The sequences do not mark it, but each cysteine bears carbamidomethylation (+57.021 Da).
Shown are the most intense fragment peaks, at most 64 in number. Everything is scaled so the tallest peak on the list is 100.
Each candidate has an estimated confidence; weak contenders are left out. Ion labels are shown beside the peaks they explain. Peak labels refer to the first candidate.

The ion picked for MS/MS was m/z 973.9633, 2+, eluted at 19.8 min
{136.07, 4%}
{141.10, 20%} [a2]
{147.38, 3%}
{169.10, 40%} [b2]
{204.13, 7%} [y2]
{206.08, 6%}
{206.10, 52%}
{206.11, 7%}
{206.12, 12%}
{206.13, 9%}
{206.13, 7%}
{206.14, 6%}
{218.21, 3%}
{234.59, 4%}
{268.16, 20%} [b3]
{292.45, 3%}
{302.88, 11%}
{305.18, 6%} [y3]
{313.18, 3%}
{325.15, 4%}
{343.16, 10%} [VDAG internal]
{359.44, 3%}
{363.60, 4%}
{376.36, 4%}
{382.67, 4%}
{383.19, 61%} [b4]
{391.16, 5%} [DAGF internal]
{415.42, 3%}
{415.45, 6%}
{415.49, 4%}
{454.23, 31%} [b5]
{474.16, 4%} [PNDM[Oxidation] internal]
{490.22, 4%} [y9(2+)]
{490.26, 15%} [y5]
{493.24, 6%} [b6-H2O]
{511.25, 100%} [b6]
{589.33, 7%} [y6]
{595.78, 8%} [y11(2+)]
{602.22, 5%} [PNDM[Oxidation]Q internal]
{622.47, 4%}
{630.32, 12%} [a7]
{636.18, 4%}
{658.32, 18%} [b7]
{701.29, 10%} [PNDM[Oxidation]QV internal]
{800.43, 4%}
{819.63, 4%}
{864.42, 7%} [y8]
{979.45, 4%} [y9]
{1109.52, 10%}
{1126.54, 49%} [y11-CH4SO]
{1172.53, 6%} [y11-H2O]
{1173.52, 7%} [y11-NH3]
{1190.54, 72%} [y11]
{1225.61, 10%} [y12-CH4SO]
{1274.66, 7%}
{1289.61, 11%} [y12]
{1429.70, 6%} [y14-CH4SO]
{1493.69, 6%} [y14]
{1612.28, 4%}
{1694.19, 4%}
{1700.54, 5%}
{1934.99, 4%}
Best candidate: [Delta:H(2)C(2)]-AAVDAGFVPNDM[Oxidation]QVGQTGK
Match confidence: fairly high
Monoisotopic mass: 1945.9204 Da
Precursor mass error: -4.3 ppm
Share of listed intensity explained: 73%
Species: Mus musculus
Neutral mass: 1945.912 Da

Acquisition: Taxonomy: Mus musculus. Conditions of this sample: genotype: wild type; treatment: anti-MCCA antibody pull-down. Protein cleavage by trypsin. Acquisition: HCD on Q Exactive.